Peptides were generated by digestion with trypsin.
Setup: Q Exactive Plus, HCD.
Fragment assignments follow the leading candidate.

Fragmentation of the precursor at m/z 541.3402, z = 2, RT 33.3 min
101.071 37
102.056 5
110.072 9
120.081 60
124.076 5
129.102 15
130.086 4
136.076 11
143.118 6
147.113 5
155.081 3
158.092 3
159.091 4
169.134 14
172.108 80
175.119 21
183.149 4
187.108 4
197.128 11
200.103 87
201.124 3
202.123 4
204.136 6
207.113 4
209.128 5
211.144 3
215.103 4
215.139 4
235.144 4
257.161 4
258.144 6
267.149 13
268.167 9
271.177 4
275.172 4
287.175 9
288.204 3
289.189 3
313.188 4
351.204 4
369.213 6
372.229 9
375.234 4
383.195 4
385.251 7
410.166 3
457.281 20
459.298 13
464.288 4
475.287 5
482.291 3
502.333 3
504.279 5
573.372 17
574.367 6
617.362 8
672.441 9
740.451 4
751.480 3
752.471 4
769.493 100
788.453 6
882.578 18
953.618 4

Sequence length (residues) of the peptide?
10 amino acid residues.

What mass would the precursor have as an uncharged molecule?
Using (m/z − 1.00728) × 2, the mass is 1080.666 Da.

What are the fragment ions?
175.119 is y1, 288.204 is y2, 502.333 is y4, 573.372 is y5, 672.441 is y6, 769.493 is y7, 385.251 is y7++, 882.578 is y8, 953.618 is y9, 200.103 is b2, 313.188 is b3, 158.092 is y1-NH3, 271.177 is y2-NH3, 751.480 is y7-H2O, 752.471 is y7-NH3, 101.071 is a1, 172.108 is a2, 169.134 is internal PV-CO, 183.149 is internal LP-CO, 197.128 is internal PV, 211.144 is internal LP, 215.139 is internal TI, 268.167 is internal PVA, 369.213 is internal PVAT

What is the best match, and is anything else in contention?
[Carbamidomethyl]-AALPVATILR (good)